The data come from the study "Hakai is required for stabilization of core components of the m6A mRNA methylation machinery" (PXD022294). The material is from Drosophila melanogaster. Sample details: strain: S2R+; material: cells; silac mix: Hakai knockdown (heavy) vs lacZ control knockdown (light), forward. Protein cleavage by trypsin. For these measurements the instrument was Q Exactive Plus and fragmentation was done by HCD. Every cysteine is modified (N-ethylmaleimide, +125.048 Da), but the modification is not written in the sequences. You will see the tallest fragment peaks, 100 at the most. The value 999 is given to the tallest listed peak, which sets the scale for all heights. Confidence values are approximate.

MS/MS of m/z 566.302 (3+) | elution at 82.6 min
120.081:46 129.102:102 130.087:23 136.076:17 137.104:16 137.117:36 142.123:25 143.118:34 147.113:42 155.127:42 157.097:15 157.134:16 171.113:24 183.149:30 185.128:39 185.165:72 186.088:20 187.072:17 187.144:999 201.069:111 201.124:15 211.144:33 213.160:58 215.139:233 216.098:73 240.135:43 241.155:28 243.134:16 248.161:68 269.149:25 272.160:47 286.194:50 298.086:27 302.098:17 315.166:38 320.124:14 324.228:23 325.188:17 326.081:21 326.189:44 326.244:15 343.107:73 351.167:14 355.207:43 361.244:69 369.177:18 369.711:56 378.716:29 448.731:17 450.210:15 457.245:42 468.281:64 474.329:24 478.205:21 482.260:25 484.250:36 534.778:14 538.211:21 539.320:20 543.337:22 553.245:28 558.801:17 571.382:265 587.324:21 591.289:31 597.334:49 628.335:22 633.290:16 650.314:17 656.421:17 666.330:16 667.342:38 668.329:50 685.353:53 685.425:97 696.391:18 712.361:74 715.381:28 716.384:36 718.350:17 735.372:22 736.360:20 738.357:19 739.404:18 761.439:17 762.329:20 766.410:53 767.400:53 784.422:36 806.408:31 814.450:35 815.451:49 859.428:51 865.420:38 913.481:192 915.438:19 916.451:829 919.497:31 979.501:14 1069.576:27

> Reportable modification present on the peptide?
No, nothing to report.

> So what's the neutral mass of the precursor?
(m/z − 1.00728) × 3 = 1695.884 Da.

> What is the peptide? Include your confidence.
- QKELEGVCNPIITK (firm)

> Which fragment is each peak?
147.113 = y1, 248.161 = y2, 361.244 = y3, 474.329 = y4, 571.382 = y5, 286.194 = y5++, 685.425 = y6, 913.481 = y7, 457.245 = y7++, 1069.576 = y9, 628.335 = b5, 685.353 = b6, 784.422 = b7, 129.102 = y1-H2O, 130.087 = y1-NH3, 448.731 = y7-NH3++, 712.361 = y12-NH3++, 240.135 = b2-NH3, 120.081 = b2-H2O++, 369.177 = b3-NH3, 482.260 = b4-NH3, 667.342 = b6-H2O, 668.329 = b6-NH3, 766.410 = b7-H2O, 767.400 = b7-NH3, 324.228 = internal PII, 325.188 = internal NPI, 553.245 = internal CNPI

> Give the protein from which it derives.
Heat shock 70 kDa protein cognate 4 (Hsc70-4, P11147), residues 596 to 609.

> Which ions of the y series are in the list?
y1, y2, y3, y4, y5, y6, y7 and y9.